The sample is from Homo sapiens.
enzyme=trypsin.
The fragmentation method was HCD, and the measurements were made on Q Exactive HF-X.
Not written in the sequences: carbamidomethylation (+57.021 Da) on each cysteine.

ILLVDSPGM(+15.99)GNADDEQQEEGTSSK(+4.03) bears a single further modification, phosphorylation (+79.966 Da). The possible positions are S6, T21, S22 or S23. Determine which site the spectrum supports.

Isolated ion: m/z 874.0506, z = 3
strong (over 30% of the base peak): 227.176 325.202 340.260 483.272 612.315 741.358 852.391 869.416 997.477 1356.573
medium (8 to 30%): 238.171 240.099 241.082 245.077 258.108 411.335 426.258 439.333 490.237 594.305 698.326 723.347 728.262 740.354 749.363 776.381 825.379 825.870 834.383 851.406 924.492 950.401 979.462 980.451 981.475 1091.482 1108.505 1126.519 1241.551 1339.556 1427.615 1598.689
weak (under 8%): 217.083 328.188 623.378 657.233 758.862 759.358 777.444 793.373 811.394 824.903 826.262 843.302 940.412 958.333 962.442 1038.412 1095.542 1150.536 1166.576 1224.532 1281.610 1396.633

Assigned site S6: ILLVDS(+79.97)PGM(+15.99)GNADDEQQEEGTSSK(+4.03). The ion evidence from y5 at 483.272, y7 at 741.358 and y8 at 869.416 matches a modified S6 and not a modification on T21. On the basis of y5 at 483.272, y7 at 741.358 and y8 at 869.416, the site that fits is S6, not S22. y5 at 483.272, y7 at 741.358 and y8 at 869.416: consistent with S6, not with S23.

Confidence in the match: 99%
Annotated peaks: 238.171: y2, 325.202: y3, 483.272: y5, 612.315: y6, 741.358: y7, 869.416: y8, 997.477: y9, 1126.519: y10, 1241.551: y11, 1356.573: y12, 1427.615: y13, 1598.689: y15, 950.401: y18^2, 227.176: b2, 340.260: b3, 439.333: b4, 594.305: y6-18, 723.347: y7-18, 851.406: y8-18, 852.391: y8-17, 979.462: y9-18, 980.451: y9-17, 490.237: y9-18^2, 1108.505: y10-18, 1339.556: y12-17, 623.378: b6-98, 924.492: b9-98, 1281.610: b13-98, 1396.633: b14-98, 411.335: a4, 217.083: internal DE-28, 240.099: internal EQ-18, 245.077: internal DE, 258.108: internal EQ, 328.188: internal LVD